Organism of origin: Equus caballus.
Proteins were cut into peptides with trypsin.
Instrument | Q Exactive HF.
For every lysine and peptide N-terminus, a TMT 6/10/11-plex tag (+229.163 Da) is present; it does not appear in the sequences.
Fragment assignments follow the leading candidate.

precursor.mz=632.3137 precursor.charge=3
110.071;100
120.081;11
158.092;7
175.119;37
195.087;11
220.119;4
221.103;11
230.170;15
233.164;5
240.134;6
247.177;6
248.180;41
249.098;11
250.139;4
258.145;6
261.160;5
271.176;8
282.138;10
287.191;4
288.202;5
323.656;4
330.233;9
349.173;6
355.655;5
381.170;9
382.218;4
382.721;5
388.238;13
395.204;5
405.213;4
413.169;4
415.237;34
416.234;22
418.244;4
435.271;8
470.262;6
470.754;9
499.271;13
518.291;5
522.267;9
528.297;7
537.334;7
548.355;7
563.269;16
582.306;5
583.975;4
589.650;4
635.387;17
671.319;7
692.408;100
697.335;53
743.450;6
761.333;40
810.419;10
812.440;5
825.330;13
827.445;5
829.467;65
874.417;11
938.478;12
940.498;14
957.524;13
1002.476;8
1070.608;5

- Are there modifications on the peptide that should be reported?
  Yes. Mods: oxidation on M3 and oxidation on M4.

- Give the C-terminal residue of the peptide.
  R, that is, arginine.

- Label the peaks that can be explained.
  [(175.12, "y1"), (288.20, "y2"), (435.27, "y3"), (548.36, "y4"), (635.39, "y5"), (692.41, "y6"), (829.47, "y7"), (415.24, "y7^2+"), (957.52, "y8"), (1070.61, "y9"), (287.19, "b1"), (416.23, "b2"), (563.27, "b3"), (825.33, "b5"), (158.09, "y1-NH3"), (271.18, "y2-NH3"), (418.24, "y3-NH3"), (812.44, "y7-NH3"), (940.50, "y8-NH3"), (470.26, "y8-H2O^2+"), (470.75, "y8-NH3^2+"), (499.27, "b3-CH4SO"), (761.33, "b5-CH4SO"), (874.42, "b6-CH4SO"), (1002.48, "b7-CH4SO"), (388.24, "a2"), (195.09, "internal-HG"), (233.16, "internal-LF-CO"), (240.13, "internal-GSL-H2O"), (258.15, "internal-GSL"), (261.16, "internal-LF"), (395.20, "internal-HGSL"), (405.21, "internal-GSLF"), (110.07, "imm H"), (120.08, "imm F"), (230.17, "tag ion")]

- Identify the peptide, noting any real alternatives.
  GEM[Oxidation]M[Oxidation]DLQHGSLFLR - high